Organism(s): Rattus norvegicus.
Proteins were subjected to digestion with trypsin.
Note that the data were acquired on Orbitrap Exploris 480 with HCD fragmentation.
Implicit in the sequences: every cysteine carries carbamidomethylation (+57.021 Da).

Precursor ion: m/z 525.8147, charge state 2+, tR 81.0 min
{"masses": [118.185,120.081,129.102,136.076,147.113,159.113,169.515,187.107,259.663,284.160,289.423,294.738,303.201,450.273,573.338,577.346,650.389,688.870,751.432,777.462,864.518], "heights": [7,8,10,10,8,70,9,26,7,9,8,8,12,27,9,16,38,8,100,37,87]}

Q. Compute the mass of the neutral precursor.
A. 1049.615 Da; that is (m/z − 1.00728) times 2.

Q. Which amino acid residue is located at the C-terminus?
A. K = lysine.

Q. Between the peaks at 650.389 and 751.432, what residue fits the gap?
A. Taking the difference yields 101.043, in agreement with threonine (T), residue mass 101.048.

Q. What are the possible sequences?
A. SVITSIFGVK
Assignment confidence: very high

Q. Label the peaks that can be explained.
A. y7 = 751.432 | y8 = 864.518 | a2 = 159.113 | y6 = 650.389 | y4 = 450.273 | b2 = 187.107 | y3 = 303.201 | y1-H2O = 129.102 | y1 = 147.113 | imm(F) = 120.081